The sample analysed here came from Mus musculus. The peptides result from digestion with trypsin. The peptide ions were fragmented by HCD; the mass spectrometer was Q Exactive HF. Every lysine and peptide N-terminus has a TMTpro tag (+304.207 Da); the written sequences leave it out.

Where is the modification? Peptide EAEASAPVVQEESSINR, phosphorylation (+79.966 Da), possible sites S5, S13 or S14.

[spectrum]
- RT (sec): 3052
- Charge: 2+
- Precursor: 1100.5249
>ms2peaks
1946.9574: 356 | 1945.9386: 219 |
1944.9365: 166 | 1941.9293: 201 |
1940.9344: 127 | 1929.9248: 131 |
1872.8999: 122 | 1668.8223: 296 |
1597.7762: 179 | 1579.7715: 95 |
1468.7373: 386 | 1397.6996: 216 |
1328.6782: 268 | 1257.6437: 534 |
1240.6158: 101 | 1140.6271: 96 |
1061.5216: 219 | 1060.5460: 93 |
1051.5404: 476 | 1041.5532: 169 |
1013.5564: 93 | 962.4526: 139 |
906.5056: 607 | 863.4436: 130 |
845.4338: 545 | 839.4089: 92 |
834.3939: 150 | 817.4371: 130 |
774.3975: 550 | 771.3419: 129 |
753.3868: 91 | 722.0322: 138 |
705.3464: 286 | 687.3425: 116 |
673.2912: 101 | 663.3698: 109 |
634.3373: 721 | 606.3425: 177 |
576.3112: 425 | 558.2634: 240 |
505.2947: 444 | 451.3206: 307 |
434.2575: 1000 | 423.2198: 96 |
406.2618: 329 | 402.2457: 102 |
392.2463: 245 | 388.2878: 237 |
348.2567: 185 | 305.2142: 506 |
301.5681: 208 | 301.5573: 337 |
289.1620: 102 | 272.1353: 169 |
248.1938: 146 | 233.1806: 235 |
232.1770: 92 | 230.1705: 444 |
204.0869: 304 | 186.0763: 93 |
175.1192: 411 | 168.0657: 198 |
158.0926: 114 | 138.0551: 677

Result: site S5, EAEAS(+79.97)APVVQEESSINR. On the basis of y5 at 576.3112, y6 at 705.3464 and y11 at 1257.6437, the site that fits is S5, not S13. S5, not S14, is consistent with y5 at 576.3112, y6 at 705.3464 and y11 at 1257.6437.

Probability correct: 99%
Fragment annotation: {"b1": 434.2575, "b3": 634.3373, "b5-H3PO4": 774.3975, "b6-H3PO4": 845.4338, "y11": 1257.6437, "tag ion": 305.2142, "prec-H3PO4(2+)": 1051.5404, "b2": 505.2947, "y5": 576.3112, "y1": 175.1192, "y14-H3PO4": 1468.7373, "a1": 406.2618, "y16-H3PO4": 1668.8223, "y6": 705.3464, "y12": 1328.6782, "y9": 1061.5216, "y15-H3PO4": 1597.7762, "a3": 606.3425, "b8-H3PO4": 1041.5532, "y2-NH3": 272.1353, "y7": 834.3939, "y8": 962.4526, "y6-H2O": 687.3425, "y1-NH3": 158.0926, "y3": 402.2457, "y2": 289.1620, "y11-NH3": 1240.6158, "b9-H3PO4": 1140.6271}